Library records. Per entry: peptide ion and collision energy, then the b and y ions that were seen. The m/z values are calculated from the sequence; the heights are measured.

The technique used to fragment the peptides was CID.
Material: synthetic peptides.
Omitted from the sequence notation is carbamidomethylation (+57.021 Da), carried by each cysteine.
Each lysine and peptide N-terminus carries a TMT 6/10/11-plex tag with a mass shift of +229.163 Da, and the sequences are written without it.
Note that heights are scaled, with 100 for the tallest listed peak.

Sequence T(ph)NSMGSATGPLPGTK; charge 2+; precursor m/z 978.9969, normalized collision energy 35
631.398 ... 100.0 y4
898.556 ... 46.0 y7
1326.596 ... 31.0 b11
841.534 ... 28.0 y6
376.276 ... 24.0 y1
1546.810 ... 21.0 y14
999.604 ... 18.0 y8
1214.694 ... 16.0 y11
958.390 ... 14.0 b7
1070.641 ... 13.0 y9
1157.673 ... 10.0 y10
411.184 ... 9.0 b1
1116.459 ... 7.0 b9
1345.735 ... 7.0 y12
477.323 ... 6.0 y2
800.321 ... 6.0 b5
887.353 ... 6.0 b6
1432.767 ... 6.0 y13
1581.718 ... 6.0 b14
716.887 ... 4.0 y13++
744.482 ... 4.0 y5
1059.438 ... 4.0 b8
525.227 ... 3.0 b2
612.259 ... 3.0 b3
773.908 ... 3.0 y14++
1213.512 ... 3.0 b10
534.345 ... 2.0 y3
579.340 ... 2.0 y10++
673.371 ... 2.0 y12++
743.300 ... 2.0 b4
1480.670 ... 2.0 b13
500.305 ... 1.0 y8++

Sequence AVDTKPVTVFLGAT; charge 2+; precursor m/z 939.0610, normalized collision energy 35
879.532 ... 100.0 b13++
844.013 ... 92.0 b12++
758.961 ... 84.0 b10++
815.503 ... 81.0 b11++
685.426 ... 47.0 b9++
515.303 ... 24.0 b3
1362.819 ... 16.0 y11
635.892 ... 15.0 b8++
973.608 ... 14.0 b5
1369.846 ... 7.0 b9
585.368 ... 6.0 b7++
1169.729 ... 6.0 b7
904.514 ... 3.0 y9
1477.846 ... 3.0 y12
1516.914 ... 3.0 b10
301.207 ... 2.0 b1
400.276 ... 2.0 b2
616.350 ... 2.0 b4
807.461 ... 2.0 y8
1270.777 ... 2.0 b8
1261.772 ... 1.0 y10
1576.915 ... 1.0 y13

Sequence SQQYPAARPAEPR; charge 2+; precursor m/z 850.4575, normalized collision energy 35
1428.743 ... 100.0 b11
272.172 ... 35.0 y2
714.875 ... 18.0 b11++
569.304 ... 15.0 y5
736.383 ... 13.0 b4
833.435 ... 13.0 b5
1131.611 ... 12.0 b8
573.319 ... 8.0 b3
964.532 ... 6.0 y9
763.402 ... 5.0 b12++
904.473 ... 5.0 b6
445.261 ... 3.0 b2
975.510 ... 3.0 b7
1127.596 ... 3.0 y10
1299.701 ... 3.0 b10
1525.796 ... 3.0 b12
566.309 ... 2.0 b8++
692.360 ... 2.0 y12++
317.202 ... 1.0 b1
650.354 ... 1.0 b10++
725.405 ... 1.0 y6
796.442 ... 1.0 y7
1255.654 ... 1.0 y11

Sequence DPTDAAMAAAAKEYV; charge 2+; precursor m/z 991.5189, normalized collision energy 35
658.325 ... 100.0 b4
1324.713 ... 96.8 y11
851.448 ... 67.7 b13++
932.979 ... 61.3 b14++
1637.841 ... 41.9 y14
345.197 ... 32.3 b1
931.439 ... 29.0 b7
800.399 ... 22.6 b6
1051.599 ... 22.6 y8
490.784 ... 19.4 y7++
786.926 ... 19.4 b12++
838.487 ... 19.4 y5
909.524 ... 19.4 y6
1182.639 ... 19.4 y9
1253.676 ... 19.4 y10
729.362 ... 16.1 b5
767.450 ... 16.1 y4
1073.513 ... 16.1 b9
1144.551 ... 16.1 b10
591.823 ... 12.9 y9++
980.561 ... 12.9 y7
1002.476 ... 12.9 b8
1215.588 ... 9.7 b11
543.298 ... 6.5 b3
819.424 ... 6.5 y14++
1439.740 ... 3.2 y12